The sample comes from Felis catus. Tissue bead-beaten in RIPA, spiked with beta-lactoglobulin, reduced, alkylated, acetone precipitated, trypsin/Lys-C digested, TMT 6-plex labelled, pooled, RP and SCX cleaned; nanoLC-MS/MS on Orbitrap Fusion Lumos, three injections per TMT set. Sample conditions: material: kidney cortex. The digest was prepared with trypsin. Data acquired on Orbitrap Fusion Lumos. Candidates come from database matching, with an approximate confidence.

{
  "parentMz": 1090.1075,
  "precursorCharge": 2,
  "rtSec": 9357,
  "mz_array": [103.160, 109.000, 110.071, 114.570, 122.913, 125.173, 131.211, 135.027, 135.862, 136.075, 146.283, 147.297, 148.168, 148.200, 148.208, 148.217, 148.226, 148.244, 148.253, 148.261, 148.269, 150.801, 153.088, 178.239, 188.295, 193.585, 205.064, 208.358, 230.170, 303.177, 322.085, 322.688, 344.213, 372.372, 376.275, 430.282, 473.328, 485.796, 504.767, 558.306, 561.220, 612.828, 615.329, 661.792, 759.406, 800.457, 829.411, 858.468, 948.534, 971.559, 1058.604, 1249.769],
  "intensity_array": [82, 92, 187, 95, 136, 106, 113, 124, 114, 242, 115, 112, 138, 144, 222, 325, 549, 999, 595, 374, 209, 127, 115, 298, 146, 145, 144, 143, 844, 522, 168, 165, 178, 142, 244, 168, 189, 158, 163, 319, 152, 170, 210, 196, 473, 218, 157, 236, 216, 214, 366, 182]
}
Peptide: [+229.1629]-ISVDDVLPVFDNLM[+15.9949]K[+229.1629]
Confidence in the match: 0.90
PTMs: a TMT 6/10/11-plex tag on the N-terminus, oxidation on M14 and a TMT 6/10/11-plex tag on K15 | Molecular formula: C93[13C]8H165N19[15N]2O29S | Monoisotopic mass: 2178.2012 Da | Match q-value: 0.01 | Precursor neutral mass: 2178.200 Da | Stretches of unproven order: I1-S2, V3-D5, P8-M14
What each peak is: cleaved tag (230.17); y_1 (376.28); b_2 (430.28); b_5 (759.41); b_6 (858.47); y_6-CH4SO (948.53); b_7 (971.56)